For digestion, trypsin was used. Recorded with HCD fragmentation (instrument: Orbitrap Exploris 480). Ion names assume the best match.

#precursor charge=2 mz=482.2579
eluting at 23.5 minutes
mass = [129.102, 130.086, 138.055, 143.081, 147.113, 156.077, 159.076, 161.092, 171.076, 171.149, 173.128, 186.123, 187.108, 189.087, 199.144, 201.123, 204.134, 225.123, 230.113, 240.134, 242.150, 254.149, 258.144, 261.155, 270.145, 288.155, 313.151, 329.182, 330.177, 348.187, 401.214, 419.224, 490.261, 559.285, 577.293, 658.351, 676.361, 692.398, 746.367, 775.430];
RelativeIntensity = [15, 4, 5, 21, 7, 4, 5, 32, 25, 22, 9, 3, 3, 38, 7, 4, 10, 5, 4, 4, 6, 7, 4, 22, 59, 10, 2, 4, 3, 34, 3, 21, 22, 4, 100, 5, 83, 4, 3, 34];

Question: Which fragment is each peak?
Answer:
147.113,y1
204.134,y2
261.155,y3
348.187,y4
419.224,y5
490.261,y6
577.293,y7
676.361,y8
775.430,y9
189.087,b2
288.155,b3
129.102,y1-H2O
130.086,y1-NH3
186.123,y2-H2O
187.108,y2-NH3
330.177,y4-H2O
401.214,y5-H2O
559.285,y7-H2O
658.351,y8-H2O
171.076,b2-H2O
270.145,b3-H2O
161.092,a2
143.081,int. AA
159.076,int. SA
171.149,int. VV-CO
173.128,int. TV-CO
199.144,int. VV
201.123,int. TV
230.113,int. SAA
240.134,int. VSA-H2O
258.144,int. VSA
329.182,int. VSAA

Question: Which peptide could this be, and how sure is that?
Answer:
1) STVVSAASGGK (0.99)